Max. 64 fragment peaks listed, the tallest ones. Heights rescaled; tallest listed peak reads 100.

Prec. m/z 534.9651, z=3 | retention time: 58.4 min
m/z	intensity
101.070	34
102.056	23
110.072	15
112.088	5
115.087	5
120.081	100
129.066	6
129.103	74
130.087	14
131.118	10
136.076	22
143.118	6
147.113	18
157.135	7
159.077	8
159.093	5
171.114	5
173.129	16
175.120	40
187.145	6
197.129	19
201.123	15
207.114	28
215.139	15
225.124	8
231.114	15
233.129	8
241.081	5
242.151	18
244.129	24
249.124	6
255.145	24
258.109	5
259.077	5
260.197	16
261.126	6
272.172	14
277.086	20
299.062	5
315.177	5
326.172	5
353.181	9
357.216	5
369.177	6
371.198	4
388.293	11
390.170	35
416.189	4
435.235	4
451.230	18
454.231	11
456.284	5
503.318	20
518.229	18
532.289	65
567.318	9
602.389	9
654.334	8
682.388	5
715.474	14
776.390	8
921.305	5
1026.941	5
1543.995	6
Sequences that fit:
1) M[+15.9949]EIQLQELVDKIK	high
Modifications: oxidation on M1
Theoretical neutral mass: 1601.8698 Da
Error: +2.3 ppm
Matched intensity: 35%
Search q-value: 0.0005
Stretches of unproven order: M1-E2, L5-E7
Identified fragments:
129.103,y1-H2O
390.170,b3
101.070,Imm-Q
102.056,Imm-E
503.318,y4
277.086,b2
518.229,b4
147.113,y1
260.197,y2
130.087,y1-NH3
715.474,y6
388.293,y3
454.231,b4-CH4SO
602.389,y5
567.318,b5-CH4SO
326.172,b3-CH4SO
259.077,b2-H2O

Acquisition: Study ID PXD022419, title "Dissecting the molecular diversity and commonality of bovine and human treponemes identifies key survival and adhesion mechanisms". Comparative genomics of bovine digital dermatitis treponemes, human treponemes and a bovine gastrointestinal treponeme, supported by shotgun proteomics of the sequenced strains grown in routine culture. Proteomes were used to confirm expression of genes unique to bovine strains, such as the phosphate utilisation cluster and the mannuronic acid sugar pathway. Conditions of this sample: material: cell pellet. The peptides come from proteins digested with trypsin. The instrument was Q Exactive.